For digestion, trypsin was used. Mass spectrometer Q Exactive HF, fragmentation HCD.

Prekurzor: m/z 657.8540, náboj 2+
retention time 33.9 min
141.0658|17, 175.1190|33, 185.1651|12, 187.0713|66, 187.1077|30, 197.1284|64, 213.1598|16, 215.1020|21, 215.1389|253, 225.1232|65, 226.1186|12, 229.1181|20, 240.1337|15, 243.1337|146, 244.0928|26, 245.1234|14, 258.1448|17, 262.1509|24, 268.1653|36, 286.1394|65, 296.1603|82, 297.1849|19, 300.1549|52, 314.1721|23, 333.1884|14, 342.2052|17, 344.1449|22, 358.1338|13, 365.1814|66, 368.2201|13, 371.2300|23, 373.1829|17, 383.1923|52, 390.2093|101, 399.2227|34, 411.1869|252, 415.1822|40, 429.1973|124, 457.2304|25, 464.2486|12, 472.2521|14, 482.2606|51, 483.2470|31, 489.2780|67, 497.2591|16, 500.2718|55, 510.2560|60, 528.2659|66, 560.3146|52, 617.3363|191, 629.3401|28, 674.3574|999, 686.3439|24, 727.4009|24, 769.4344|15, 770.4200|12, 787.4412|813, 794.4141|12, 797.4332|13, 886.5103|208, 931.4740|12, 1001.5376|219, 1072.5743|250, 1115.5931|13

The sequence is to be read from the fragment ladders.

The precursor at m/z 657.8540, charge 2+, has a neutral mass of 1313.693 Da.

Take water plus a proton (19.018) as the start and read the y series from the C-terminus:
y1 175.1190: +156.1012 = R
y2 262.1509: +87.0319 = S
y3 333.1884: +71.0375 = A
y4 390.2093: +57.0209 = G
y5 489.2780: +99.0687 = V
y6 560.3146: +71.0366 = A
y7 617.3363: +57.0217 = G
y8 674.3574: +57.0211 = G
y9 787.4412: +113.0838 = L/I
y10 886.5103: +99.0691 = V
y11 1001.5376: +115.0273 = D
y12 1072.5743: +71.0367 = A
How far from the last y ion to MH+? 242.13 = a gap that could be E + L/I, or K + N

We read the b series from the N-terminus, starting from a proton (1.007):
b2 243.1337: +242.1264 = a gap that could be E + L/I, or K + N
b3 314.1721: +71.0384 = A
b4 429.1973: +115.0252 = D
b5 528.2659: +99.0686 = V

These singly charged ions give only part of the sequence: [gap 242.1264]ADVLGGAVGASR. L is written for L/I.

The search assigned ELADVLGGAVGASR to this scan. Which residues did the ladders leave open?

242.1264 Da is EL, whose residues add up to 242.127.
Calculated mass 1313.694 Da; observed 1313.693 Da.

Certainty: 0.99
Peaks accounted for: 175.1190 = y1 | 262.1509 = y2 | 333.1884 = y3 | 390.2093 = y4 | 489.2780 = y5 | 560.3146 = y6 | 617.3363 = y7 | 674.3574 = y8 | 787.4412 = y9 | 886.5103 = y10 | 1001.5376 = y11 | 1072.5743 = y12 | 243.1337 = b2 | 314.1721 = b3 | 429.1973 = b4 | 528.2659 = b5 | 245.1234 = y2-NH3 | 373.1829 = y4-NH3 | 472.2521 = y5-NH3 | 769.4344 = y9-H2O | 770.4200 = y9-NH3 | 225.1232 = b2-H2O | 296.1603 = b3-H2O | 411.1869 = b4-H2O | 510.2560 = b5-H2O | 215.1389 = a2 | 500.2718 = a5 | 185.1651 = internal VL-CO | 187.0713 = internal AD | 187.1077 = internal DV-CO | 213.1598 = internal VL | 215.1020 = internal DV | 286.1394 = internal ADV | 300.1549 = internal LAD | 399.2227 = internal LADV